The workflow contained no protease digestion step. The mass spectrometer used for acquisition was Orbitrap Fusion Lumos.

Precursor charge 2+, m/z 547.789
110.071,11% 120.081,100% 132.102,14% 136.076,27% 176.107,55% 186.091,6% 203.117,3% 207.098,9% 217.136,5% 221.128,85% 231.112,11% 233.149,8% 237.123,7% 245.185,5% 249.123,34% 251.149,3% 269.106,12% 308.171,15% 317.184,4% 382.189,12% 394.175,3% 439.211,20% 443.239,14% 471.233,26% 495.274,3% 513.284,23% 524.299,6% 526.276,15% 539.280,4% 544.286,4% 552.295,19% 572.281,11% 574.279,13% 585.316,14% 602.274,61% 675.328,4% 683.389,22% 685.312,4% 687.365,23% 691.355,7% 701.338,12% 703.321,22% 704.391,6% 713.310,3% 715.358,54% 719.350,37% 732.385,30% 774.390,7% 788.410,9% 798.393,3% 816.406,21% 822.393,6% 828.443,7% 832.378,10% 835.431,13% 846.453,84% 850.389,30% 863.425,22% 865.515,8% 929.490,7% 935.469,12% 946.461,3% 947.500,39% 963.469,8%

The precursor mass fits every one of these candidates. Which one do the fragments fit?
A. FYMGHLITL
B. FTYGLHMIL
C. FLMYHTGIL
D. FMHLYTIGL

B (FTYGLHMIL). Matching the b and y ions to the spectrum gives 4 for A, 10 for B, 5 for C and 3 for D.

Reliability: near certain, 99%
Fragment ions:
mz,ion
120.081,immonium F
221.128,a2
846.453,y7
947.500,y8
719.350,b6
249.123,b2
850.389,b7
136.076,immonium Y
471.233,int YGLH
513.284,y4
683.389,y6
439.211,int GLHM
308.171,int GLH
132.102,y1
701.338,b6-H2O
269.106,int HM
382.189,int LHM
231.112,b2-H2O
110.071,immonium H
832.378,b7-H2O
963.469,b8
929.490,y8-H2O
691.355,a6
822.393,a7
245.185,y2
495.274,y4-H2O
251.149,int LH
394.175,b3-H2O